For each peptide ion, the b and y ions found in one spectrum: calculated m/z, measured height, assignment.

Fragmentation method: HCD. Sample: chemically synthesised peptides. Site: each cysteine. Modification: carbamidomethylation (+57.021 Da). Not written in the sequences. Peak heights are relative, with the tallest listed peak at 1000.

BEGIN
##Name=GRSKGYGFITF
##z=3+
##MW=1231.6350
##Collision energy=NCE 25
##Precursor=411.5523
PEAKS
166.086 | 1000 y1
214.130 | 13 b2
267.134 | 200 y2
353.685 | 12 b7(2+)
427.219 | 379 b8(2+)
429.257 | 38 b4
483.761 | 379 b9(2+)
486.278 | 22 b5
510.263 | 10 y9(2+)
534.285 | 179 b10(2+)
649.342 | 48 b6
706.363 | 36 b7
853.432 | 122 b8
966.516 | 12 b9
END

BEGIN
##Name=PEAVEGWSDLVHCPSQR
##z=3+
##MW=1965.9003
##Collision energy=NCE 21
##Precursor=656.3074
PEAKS
175.119 | 34 y1
227.103 | 580 b2
298.140 | 308 b3
392.680 | 193 y6(2+)
397.208 | 231 b4
442.214 | 69 y7(2+)
487.262 | 154 y4
498.756 | 144 y8(2+)
526.251 | 192 b5
583.272 | 54 b6
599.785 | 90 y10(2+)
660.815 | 172 b12(2+)
692.825 | 95 y11(2+)
721.336 | 558 y12(2+)
740.830 | 122 b13(2+)
784.352 | 141 y6
785.857 | 609 y13(2+)
835.391 | 337 y14(2+)
870.910 | 1000 y15(2+)
935.431 | 231 y16(2+)
971.411 | 62 b9
1084.495 | 45 b10
1183.563 | 39 b11
END

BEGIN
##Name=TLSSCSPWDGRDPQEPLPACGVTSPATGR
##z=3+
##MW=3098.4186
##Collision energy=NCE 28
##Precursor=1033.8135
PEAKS
175.119 | 85 y1
215.139 | 203 b2
232.140 | 36 y2
302.171 | 48 b3
501.278 | 155 y5
503.243 | 44 y10(2+)
587.288 | 660 y12(2+)
588.310 | 179 y6
689.358 | 289 y7
692.356 | 70 y14(2+)
788.426 | 94 y8
794.346 | 32 b14(2+)
845.448 | 262 y9
858.868 | 90 b15(2+)
869.433 | 28 y17(2+)
963.936 | 47 b17(2+)
1005.478 | 264 y10
1012.463 | 51 b18(2+)
1033.508 | 896 y20(2+)
1076.515 | 124 y11
1091.021 | 54 y21(2+)
1173.568 | 1000 y12
1184.061 | 47 y22(2+)
1232.587 | 401 y23(2+)
1276.103 | 164 y24(2+)
1286.652 | 66 y13
1356.119 | 74 y25(2+)
1362.574 | 106 b12
1383.705 | 276 y14
1399.635 | 97 y26(2+)
1443.151 | 130 y27(2+)
1512.748 | 35 y15
1716.728 | 130 b15
1737.859 | 96 y17
1926.865 | 50 b17
END